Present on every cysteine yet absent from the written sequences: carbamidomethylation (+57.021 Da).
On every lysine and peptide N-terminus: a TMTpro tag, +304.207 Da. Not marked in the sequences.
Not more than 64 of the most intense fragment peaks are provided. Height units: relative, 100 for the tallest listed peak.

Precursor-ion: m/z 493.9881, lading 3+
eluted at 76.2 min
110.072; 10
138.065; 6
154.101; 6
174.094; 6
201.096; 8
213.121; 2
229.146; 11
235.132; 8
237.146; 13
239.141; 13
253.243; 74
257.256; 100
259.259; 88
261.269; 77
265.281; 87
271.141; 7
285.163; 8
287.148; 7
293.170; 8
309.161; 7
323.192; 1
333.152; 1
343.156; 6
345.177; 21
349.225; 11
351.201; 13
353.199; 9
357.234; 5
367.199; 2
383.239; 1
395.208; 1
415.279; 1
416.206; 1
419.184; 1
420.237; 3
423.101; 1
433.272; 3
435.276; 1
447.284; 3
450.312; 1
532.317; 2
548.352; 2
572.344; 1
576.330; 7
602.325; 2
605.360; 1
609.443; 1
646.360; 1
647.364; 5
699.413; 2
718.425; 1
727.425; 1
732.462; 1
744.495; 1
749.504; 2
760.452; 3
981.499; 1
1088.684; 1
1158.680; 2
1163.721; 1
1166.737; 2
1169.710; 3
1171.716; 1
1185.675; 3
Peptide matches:
1. AAEAILKR (0.85)
Modifications: only the fixed ones
Mass error: -0.4 ppm
Share of listed intensity explained: 3%
Precursor neutral mass: 1478.942 Da
Order not fixed by the main ion series: A1-A2, L6-R8
Ions assigned:
110.072; 10 = ?
138.065; 6 = ?
154.101; 6 = ?
174.094; 6 = ?
201.096; 8 = ?
213.121; 2 = ?
229.146; 11 = ?
235.132; 8 = ?
237.146; 13 = ?
239.141; 13 = ?
253.243; 74 = ?
257.256; 100 = ?
259.259; 88 = ?
261.269; 77 = ?
265.281; 87 = ?
271.141; 7 = ?
285.163; 8 = ?
287.148; 7 = ?
293.170; 8 = ?
309.161; 7 = ?
323.192; 1 = ?
333.152; 1 = ?
343.156; 6 = ?
345.177; 21 = ?
349.225; 11 = ?
351.201; 13 = ?
353.199; 9 = ?
357.234; 5 = ?
367.199; 2 = ?
383.239; 1 = ?
395.208; 1 = ?
415.279; 1 = ?
416.206; 1 = ?
419.184; 1 = ?
420.237; 3 = ?
423.101; 1 = ?
433.272; 3 = ?
435.276; 1 = ?
447.284; 3 = b(2)
450.312; 1 = ?
532.317; 2 = ?
548.352; 2 = ?
572.344; 1 = ?
576.330; 7 = b(3)
602.325; 2 = ?
605.360; 1 = ?
609.443; 1 = ?
646.360; 1 = ?
647.364; 5 = b(4)
699.413; 2 = ?
718.425; 1 = ?
727.425; 1 = ?
732.462; 1 = a(5)
744.495; 1 = ?
749.504; 2 = ?
760.452; 3 = b(5)
981.499; 1 = ?
1088.684; 1 = ?
1158.680; 2 = ?
1163.721; 1 = ?
1166.737; 2 = ?
1169.710; 3 = ?
1171.716; 1 = ?
1185.675; 3 = ?

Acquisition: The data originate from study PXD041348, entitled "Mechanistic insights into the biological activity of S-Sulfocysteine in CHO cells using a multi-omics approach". The sample derives from Cricetulus griseus. The enzyme used for digestion was trypsin. Tandem mass spectra were obtained on timsTOF Pro.